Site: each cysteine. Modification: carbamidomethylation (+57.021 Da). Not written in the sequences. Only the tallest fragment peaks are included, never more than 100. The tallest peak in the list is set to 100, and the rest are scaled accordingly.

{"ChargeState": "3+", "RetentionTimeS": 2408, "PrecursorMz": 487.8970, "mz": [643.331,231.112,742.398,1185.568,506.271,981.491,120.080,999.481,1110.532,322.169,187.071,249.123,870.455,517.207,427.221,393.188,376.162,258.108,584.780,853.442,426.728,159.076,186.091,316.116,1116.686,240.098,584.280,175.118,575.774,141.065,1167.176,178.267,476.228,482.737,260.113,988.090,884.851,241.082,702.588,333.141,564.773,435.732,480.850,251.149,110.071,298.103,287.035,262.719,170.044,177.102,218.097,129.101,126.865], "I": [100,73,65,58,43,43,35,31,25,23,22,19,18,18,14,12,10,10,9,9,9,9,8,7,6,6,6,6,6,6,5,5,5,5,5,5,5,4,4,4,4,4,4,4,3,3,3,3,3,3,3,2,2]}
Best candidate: EFGEEQVHIW[Dioxidation]R
ID confidence: strong, 90%
Mods: dioxidation on W10; Chemical formula: C65H92N18O21; Precursor mass error: +0.5 ppm; Backbone bonds with an ion: 8 of 10; From protein: 2,3-bisphosphoglycerate-dependent phosphoglycerate mutase (gpmA, P65708); Position in protein: 104-114; Neutral mass: 1460.669 Da; Order not shown by the fragments: E1-F2
Ion assignments: 110.071 (imm H), 120.080 (imm F), 159.076 (int(GE-CO)), 175.118 (y_1), 187.071 (int(GE)), 240.098 (int(EQ-H2O)), 249.123 (a_2), 251.149 (int(HI)), 258.108 (int(EQ)), 298.103 (int(GEE-H2O)), 316.116 (int(GEE)), 322.169 (y_4^2+), 376.162 (y_2-NH3), 393.188 (y_2), 427.221 (y_6-NH3^2+), 435.732 (y_6^2+), 506.271 (y_3), 564.773 (y_8^2+), 584.280 (y_9-H2O^2+), 643.331 (y_4), 742.398 (y_5), 870.455 (y_6), 981.491 (y_7-H2O), 1110.532 (y_8-H2O), 1185.568 (y_9)

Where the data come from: Sample: Staphylococcus aureus. The enzyme used for digestion was trypsin. Instrument: Orbitrap Fusion Lumos.